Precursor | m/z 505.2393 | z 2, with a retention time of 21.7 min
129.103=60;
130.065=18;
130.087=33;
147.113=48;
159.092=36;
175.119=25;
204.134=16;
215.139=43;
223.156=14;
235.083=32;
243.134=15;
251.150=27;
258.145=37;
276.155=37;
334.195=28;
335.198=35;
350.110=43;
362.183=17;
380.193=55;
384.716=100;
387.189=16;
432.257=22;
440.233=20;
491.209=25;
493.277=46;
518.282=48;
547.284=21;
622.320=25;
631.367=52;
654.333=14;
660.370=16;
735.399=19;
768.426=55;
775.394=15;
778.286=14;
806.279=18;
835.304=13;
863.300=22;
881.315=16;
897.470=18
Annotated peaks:
175.12 → y1
432.26 → y4
547.28 → y5
660.37 → y6
775.39 → y7
235.08 → b2
350.11 → b3
Peptide call: HN[Ammonia-loss]DLDTVGR (40%)
Measured neutral mass: 1008.464 Da

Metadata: The sample material stems from Moorella thermoacetica ATCC 39073. Conditions of this sample: strain: ATCC 39073. The digestion used trypsin. Spectra were acquired by HCD fragmentation; the instrument was Orbitrap Fusion Lumos.